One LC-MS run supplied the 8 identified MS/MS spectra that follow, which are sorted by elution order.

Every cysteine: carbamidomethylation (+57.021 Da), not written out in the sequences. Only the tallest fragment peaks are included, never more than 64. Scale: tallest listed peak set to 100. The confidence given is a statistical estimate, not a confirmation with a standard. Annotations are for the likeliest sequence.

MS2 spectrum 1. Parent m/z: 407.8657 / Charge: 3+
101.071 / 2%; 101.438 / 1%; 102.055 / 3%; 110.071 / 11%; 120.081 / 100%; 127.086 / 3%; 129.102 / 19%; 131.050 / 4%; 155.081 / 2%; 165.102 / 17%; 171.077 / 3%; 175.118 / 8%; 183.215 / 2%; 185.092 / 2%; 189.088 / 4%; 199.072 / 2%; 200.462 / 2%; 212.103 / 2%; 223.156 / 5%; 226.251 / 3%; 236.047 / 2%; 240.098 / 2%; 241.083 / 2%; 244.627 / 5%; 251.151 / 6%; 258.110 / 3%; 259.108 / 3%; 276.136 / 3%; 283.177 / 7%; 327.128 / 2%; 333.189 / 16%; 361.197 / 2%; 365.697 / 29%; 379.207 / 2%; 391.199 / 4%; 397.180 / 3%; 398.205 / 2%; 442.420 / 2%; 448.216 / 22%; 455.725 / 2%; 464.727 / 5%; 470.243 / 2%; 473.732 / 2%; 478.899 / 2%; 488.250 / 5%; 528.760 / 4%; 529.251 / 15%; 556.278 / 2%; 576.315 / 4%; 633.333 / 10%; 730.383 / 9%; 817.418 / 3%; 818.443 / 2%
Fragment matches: 175.118 y1 +R, 333.189 y3 +GT, 448.216 y4 +D, 576.315 y5 +K, 633.333 y6 +G, 730.383 y7 +P, 365.697 y7^2, 817.418 y8 +S, 473.732 y9^2 +E, 276.136 b2 +FQ, 464.727 y9-18^2, 528.760 y10-18^2, 529.251 y10-17^2, 259.108 b2-17, 127.086 int. PG-28, 155.081 int. PG, 185.092 int. SP, 240.098 int. QE-18, 258.110 int. QE, 283.177 int. PGK, 398.205 int. PGKD, 101.071 Imm-Q, 102.055 Imm-E, 120.081 Imm-F
Top hit: FQESPGKDGTR - 99%
Error: -2.7 ppm; Cleavages seen: 8 of 10; Stretches of unproven order: F1-Q2, G9-T10

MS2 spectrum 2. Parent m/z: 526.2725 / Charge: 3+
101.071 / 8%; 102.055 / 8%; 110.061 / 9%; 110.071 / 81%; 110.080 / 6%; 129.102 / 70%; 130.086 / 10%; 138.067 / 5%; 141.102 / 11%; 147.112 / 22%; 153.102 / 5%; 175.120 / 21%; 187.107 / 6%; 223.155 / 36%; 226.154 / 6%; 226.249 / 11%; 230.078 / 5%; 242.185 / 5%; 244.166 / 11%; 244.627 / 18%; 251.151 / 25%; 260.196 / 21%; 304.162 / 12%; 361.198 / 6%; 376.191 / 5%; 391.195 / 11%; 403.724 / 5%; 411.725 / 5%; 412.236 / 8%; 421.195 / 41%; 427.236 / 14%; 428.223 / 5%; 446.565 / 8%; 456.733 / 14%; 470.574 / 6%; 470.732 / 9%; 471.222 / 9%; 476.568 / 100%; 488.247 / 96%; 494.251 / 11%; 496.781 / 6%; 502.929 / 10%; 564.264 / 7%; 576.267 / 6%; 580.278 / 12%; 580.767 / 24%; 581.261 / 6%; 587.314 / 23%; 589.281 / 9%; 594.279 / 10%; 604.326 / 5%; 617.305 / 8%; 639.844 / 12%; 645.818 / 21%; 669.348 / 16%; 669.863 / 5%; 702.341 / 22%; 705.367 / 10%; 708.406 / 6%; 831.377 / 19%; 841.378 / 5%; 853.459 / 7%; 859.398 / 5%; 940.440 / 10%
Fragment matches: 175.120 y1 +R, 304.162 y2 +E, 391.195 y3 +S, 488.247 y4 +P, 244.627 y4^2, 587.314 y5 +V, 702.341 y6 +D, 831.377 y7 +E, 669.348 y11^2, 446.565 y11^3, 471.222 y4-17, 101.071 Imm-Q, 102.055 Imm-E, 110.071 Imm-H
Top hit: [Gln->pyro-Glu]-QKHIQKEDVPSER - 99%
Error: -3.1 ppm; Cleavages seen: 8 of 12; Protein: Alpha-S1-casein (CSN1S1, P02662); Stretches of unproven order: Q1-K2, H3-K6

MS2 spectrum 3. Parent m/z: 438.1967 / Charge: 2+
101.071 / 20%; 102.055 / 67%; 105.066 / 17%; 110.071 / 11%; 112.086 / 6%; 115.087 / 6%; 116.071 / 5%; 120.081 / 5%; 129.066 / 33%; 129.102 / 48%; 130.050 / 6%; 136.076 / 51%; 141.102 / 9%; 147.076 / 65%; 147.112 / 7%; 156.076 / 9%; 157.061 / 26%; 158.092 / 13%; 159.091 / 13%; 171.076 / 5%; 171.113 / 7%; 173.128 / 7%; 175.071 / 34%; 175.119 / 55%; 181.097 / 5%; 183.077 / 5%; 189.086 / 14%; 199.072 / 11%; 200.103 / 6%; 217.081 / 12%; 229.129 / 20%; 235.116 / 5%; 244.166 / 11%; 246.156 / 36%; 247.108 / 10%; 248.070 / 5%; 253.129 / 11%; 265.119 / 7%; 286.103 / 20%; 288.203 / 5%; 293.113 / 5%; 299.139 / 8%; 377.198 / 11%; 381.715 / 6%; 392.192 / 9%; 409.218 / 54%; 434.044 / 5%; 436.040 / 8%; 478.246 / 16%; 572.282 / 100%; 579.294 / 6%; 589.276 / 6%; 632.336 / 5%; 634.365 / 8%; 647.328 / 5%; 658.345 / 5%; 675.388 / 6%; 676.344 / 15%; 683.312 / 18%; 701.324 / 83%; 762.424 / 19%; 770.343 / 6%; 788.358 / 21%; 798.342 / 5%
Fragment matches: 175.119 y1 +R, 246.156 y2 +A, 409.218 y3 +Y, 572.282 y4 +Y, 701.324 y5 +E, 788.358 y6 +S, 175.071 b2 +SS, 158.092 y1-17, 229.129 y2-17, 392.192 y3-17, 683.312 y5-18, 770.343 y6-18, 157.061 b2-18, 286.103 b3-18, 147.076 a2, 189.086 int. SE-28, 199.072 int. SE-18, 217.081 int. SE, 265.119 int. EY-28, 293.113 int. EY, 102.055 Imm-E, 112.086 Imm-R-17, 136.076 Imm-Y
Top hit: SSEYYAR - 99%
Error: -3.7 ppm; Cleavages seen: 6 of 6; Stretches of unproven order: none

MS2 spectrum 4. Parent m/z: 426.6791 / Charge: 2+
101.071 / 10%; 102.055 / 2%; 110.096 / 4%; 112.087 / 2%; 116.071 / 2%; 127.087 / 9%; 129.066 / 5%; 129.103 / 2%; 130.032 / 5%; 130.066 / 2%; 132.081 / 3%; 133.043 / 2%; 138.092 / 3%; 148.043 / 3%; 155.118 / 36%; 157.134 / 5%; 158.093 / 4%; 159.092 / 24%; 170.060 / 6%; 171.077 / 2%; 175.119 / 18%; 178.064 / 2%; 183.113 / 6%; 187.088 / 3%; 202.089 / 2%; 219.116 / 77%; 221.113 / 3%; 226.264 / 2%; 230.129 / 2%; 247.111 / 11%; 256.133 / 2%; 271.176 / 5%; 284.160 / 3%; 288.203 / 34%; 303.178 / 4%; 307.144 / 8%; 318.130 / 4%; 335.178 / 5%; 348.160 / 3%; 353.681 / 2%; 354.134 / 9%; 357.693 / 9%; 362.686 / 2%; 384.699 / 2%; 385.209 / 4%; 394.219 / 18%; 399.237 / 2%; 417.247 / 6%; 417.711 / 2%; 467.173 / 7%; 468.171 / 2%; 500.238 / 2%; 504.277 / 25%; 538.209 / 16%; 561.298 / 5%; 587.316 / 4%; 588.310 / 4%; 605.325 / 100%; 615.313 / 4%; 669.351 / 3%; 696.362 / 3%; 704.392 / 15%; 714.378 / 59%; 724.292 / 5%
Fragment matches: 307.144 y2 +CK, 467.173 y3 +C, 538.209 y4 +A, 724.292 y5 +W, 129.066 b2 +GA, 129.103 y1-18, 354.134 y5-17^2, 101.071 a2, 133.043 Imm-C(cam), 159.092 Imm-W
Top hit: GAWACCK - 90%
Error: +2.1 ppm; Cleavages seen: 4 of 6; Stretches of unproven order: G1-A2, C6-K7
Probably co-isolated: M[Oxidation]VTSELR, 2+, precursor 426.22. Ions: 175.119 y1, 247.111 b2, 288.203 y2, 348.160 b3, 417.247 y3, 504.277 y4, 605.325 y5, 704.392 y6

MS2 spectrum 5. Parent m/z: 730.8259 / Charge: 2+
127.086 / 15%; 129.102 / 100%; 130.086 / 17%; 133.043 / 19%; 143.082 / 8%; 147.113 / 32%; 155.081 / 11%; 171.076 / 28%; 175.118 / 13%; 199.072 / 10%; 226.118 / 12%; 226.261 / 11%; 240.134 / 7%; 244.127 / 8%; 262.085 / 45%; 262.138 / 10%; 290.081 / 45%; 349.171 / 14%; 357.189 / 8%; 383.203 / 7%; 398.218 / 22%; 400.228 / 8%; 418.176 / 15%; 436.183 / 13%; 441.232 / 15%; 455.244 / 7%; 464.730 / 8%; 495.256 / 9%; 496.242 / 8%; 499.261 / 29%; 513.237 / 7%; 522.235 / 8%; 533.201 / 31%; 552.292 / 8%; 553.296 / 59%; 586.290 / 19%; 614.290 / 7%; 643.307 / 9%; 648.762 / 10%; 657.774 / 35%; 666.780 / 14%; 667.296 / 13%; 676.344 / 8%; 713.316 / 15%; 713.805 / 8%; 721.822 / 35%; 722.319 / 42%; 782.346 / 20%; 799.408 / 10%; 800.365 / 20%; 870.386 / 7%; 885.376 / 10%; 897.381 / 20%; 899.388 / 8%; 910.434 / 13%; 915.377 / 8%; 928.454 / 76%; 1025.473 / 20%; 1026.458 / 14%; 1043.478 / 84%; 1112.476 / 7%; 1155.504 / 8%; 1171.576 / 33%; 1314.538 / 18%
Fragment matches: 147.113 y1 +K, 262.138 y2 +D, 349.171 y3 +S, 496.242 y4 +F, 643.307 y5 +F, 799.408 y6 +R, 928.454 y7 +E, 464.730 y7^2, 1043.478 y8 +D, 522.235 y8^2, 1171.576 y9 +K, 586.290 y9^2, 290.081 b2 +CE, 418.176 b3 +K, 533.201 b4 +D, 1112.476 b8, 1314.538 b10 +SD, 657.774 b10^2, 129.102 y1-18, 130.086 y1-17, 244.127 y2-18, 910.434 y7-18, 1025.473 y8-18, 1026.458 y8-17, 513.237 y8-18^2, 648.762 b10-18^2, 133.043 a1, 262.085 a2, 721.822 precursor-18^2, 722.319 precursor-17^2
Top hit: CEKDERFFSDK - 99%
Error: -2.0 ppm; Cleavages seen: 9 of 10; Protein: Kappa-casein (CSN3, P02668); Stretches of unproven order: C1-E2

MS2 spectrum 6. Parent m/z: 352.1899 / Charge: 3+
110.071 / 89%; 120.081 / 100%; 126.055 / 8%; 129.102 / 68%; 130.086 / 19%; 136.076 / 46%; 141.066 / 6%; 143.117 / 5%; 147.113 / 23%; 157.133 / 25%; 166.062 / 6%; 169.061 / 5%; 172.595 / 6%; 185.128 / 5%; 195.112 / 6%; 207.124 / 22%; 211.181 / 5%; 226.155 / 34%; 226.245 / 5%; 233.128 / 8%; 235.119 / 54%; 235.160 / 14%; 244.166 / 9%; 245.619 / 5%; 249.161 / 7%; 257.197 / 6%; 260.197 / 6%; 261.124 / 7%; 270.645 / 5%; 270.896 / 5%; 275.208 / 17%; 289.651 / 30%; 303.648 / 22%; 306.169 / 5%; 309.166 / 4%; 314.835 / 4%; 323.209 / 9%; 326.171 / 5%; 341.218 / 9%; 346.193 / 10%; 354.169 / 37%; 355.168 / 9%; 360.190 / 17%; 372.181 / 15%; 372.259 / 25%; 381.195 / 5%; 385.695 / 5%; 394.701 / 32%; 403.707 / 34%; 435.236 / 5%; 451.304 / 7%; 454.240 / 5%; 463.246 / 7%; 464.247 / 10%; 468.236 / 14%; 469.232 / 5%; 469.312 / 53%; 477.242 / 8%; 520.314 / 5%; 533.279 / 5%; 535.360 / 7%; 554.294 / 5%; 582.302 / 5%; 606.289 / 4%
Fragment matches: 147.113 y1 +K, 260.197 y2 +L, 520.314 y4 +PY, 372.181 b3 +KDQ, 129.102 y1-18, 130.086 y1-17, 355.168 b3-17, 346.193 precursor-18^3, 136.076 Imm-Y
Top hit: KDQYPYLK - 90%
Error: -1.5 ppm; Cleavages seen: 4 of 7; Protein: Perilipin-2 (PLIN2, Q99541); Stretches of unproven order: K1-Q3, P5-Y6

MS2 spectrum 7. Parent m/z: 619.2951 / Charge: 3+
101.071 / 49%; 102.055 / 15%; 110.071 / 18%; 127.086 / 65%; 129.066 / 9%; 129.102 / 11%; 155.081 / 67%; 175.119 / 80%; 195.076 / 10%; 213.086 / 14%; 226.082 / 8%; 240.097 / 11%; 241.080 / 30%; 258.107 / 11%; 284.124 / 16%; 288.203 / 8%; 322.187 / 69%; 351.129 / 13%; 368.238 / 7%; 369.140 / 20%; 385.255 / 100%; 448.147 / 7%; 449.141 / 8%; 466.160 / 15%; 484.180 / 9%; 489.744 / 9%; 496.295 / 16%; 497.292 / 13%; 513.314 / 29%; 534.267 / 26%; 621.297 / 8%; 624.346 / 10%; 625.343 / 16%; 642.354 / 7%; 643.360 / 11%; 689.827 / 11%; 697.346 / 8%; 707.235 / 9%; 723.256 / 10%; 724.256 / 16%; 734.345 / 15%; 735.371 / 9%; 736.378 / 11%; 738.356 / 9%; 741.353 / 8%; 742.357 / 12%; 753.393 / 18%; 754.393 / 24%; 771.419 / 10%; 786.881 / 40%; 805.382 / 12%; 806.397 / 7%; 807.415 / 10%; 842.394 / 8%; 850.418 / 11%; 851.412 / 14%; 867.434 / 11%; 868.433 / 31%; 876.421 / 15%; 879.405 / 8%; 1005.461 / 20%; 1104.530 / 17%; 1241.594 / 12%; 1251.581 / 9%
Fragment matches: 175.119 y1 +R, 322.187 y2 +F, 534.267 y4 +PD, 734.345 y6 +AE, 805.382 y7 +A, 876.421 y8 +A, 1005.461 y9 +E, 1104.530 y10 +V, 1241.594 y11 +H, 621.297 y11^2, 689.827 y12^2 +H, 738.356 y13^2 +P, 786.881 y14^2 +P, 155.081 b2 +GP, 284.124 b3 +E, 851.412 b8, 842.394 y15-18^2, 127.086 a2, 213.086 int. PD, 102.055 Imm-E, 110.071 Imm-H
Top hit: GPEPPHHVEAAAEPDFR - 99%
Error: -0.8 ppm; Cleavages seen: 13 of 16; Stretches of unproven order: G1-P2, A12-E13, P14-D15

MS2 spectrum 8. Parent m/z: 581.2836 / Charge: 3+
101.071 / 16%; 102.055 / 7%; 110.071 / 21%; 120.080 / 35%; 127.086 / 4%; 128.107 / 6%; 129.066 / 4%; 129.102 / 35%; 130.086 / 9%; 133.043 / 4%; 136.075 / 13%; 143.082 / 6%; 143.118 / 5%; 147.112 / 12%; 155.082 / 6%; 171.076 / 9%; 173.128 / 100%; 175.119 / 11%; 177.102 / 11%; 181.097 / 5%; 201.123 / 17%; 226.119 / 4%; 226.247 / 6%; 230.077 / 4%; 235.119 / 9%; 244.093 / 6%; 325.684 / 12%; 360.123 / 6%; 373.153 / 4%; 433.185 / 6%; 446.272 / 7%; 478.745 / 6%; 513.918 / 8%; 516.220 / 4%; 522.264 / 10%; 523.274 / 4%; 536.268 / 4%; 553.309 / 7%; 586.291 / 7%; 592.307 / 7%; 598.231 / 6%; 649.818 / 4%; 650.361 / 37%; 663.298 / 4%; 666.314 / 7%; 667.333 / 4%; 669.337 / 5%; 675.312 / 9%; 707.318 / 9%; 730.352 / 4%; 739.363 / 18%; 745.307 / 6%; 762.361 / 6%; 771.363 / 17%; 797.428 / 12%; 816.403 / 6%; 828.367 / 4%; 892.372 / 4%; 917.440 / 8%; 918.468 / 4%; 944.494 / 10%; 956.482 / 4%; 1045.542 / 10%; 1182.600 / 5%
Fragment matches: 147.112 y1 +K, 553.309 y4 +SYR, 650.361 y5 +P, 325.684 y5^2, 797.428 y6 +F, 944.494 y7 +F, 1045.542 y8 +T, 523.274 y8^2, 1182.600 y9 +H, 771.363 y12^2 +PM[Oxidation]D, 201.123 b2 +TV, 129.102 y1-18, 130.086 y1-17, 739.363 y12-64^2, 762.361 y12-18^2, 173.128 a2, 360.123 int. PM[Oxidation]D, 598.231 int. PM[Oxidation]DHT, 110.071 Imm-H, 120.080 Imm-F, 136.075 Imm-Y
Top hit: TVPM[Oxidation]DHTFFPSYRK - 99%
Error: -0.2 ppm; Cleavages seen: 8 of 13; Stretches of unproven order: T1-V2, P3-D5, S11-R13

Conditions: Proteins were digested with trypsin. Analysis was carried out on Orbitrap Exploris 480.